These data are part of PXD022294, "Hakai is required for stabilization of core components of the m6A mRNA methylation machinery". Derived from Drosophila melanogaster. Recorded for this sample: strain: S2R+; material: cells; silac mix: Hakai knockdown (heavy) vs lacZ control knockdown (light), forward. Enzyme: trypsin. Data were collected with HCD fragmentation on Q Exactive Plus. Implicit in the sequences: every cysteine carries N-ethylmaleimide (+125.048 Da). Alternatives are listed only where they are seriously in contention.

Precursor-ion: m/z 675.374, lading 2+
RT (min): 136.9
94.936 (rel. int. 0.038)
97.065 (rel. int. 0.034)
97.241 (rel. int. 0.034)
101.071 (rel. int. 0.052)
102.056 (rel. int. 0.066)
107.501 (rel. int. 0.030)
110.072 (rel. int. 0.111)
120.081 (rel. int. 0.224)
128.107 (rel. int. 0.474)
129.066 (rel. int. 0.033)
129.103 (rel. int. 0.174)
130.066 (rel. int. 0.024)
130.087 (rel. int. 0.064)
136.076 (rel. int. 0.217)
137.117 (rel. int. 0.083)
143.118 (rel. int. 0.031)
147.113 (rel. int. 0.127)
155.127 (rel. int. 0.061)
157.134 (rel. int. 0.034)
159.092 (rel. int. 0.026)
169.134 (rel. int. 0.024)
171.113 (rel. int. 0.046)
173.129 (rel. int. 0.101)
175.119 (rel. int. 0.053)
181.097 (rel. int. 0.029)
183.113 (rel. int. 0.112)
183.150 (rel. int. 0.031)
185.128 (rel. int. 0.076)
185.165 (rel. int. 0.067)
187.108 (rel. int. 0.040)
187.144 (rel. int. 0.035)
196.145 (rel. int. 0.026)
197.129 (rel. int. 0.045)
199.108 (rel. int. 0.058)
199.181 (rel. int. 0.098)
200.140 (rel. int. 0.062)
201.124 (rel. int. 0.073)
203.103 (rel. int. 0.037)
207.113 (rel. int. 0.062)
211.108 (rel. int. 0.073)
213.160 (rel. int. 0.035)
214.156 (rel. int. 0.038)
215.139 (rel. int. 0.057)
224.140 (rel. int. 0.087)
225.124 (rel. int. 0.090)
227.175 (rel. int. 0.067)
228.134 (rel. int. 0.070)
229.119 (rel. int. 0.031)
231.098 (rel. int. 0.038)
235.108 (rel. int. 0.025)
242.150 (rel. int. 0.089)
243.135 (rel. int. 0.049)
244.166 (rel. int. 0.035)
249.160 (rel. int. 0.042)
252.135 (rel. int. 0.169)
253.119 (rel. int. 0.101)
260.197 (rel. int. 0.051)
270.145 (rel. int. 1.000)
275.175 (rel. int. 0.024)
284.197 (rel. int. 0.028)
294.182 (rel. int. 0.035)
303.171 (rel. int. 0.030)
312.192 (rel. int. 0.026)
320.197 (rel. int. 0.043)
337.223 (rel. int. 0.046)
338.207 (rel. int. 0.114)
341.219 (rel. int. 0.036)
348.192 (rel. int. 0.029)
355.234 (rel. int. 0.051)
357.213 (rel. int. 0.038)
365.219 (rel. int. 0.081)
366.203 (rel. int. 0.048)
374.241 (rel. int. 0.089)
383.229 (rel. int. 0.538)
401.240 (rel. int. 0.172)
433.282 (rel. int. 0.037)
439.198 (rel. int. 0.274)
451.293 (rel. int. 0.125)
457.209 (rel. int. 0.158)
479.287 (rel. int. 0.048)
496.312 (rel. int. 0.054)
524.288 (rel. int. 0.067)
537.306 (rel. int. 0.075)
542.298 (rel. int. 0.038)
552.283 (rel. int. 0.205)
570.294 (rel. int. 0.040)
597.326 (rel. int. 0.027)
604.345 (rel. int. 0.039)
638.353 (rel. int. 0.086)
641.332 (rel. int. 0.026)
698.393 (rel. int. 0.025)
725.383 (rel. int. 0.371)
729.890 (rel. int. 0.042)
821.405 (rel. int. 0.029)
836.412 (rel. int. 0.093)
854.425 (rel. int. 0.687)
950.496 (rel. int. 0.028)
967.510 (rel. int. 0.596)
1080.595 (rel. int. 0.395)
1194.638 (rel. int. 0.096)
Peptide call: [Acetyl]-INLLESTYNLK
Reliability: low, 45%
Measured neutral mass: 1348.733 Da
Peak assignments:
y1 147.113
y2 260.197
y3 374.241
y4 537.306
y5 638.353
y6 725.383
y7 854.425
y8 967.510
y9 1080.595
y10 1194.638
b2 270.145
b3 383.229
b4 496.312
y1-H2O 129.103
y1-NH3 130.087
y3-NH3 357.213
y7-H2O 836.412
b2-H2O 252.135
b2-NH3 253.119
b3-H2O 365.219
b3-NH3 366.203
b4-NH3 479.287
a1 128.107
a2 242.150
a3 355.234
LL-CO internal 199.181
NL-CO internal 200.140
LE-CO internal 215.139
LE-H2O internal 225.124
LL internal 227.175
NL internal 228.134
LE internal 243.135
NLL internal 341.219
Imm-E 102.056
Imm-Y 136.076